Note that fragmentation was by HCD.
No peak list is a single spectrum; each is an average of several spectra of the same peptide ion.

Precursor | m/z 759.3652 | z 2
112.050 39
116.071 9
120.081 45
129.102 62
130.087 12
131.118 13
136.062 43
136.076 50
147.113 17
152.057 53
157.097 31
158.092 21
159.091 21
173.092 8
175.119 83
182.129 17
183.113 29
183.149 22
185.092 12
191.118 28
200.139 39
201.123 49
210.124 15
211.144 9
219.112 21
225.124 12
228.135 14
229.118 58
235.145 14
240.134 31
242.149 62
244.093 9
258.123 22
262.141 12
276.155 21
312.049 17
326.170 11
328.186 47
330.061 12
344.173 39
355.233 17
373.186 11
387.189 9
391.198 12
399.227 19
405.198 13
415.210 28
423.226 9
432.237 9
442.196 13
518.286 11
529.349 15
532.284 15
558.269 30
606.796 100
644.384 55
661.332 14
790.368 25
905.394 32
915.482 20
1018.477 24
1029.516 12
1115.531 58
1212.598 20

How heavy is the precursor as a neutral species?
Taking the proton mass 1.00728 off the m/z and then multiplying by 2 gives 1516.716 Da.

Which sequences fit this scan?
AFSPPLDEEGNSVR
Posterior probability: 0.99

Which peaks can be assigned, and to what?
imm. F 120.081 | y1-NH3+ 158.092 | y1+ 175.119 | a2+ 191.118 | b2+ 219.112 | internal PLD 326.170 | internal PPLD 423.226 | y5+ 532.284 | y10++ 558.269 | y11++ 606.796 | y6+ 661.332 | y7+ 790.368 | y8+ 905.394 | y9+ 1018.477 | y10+ 1115.531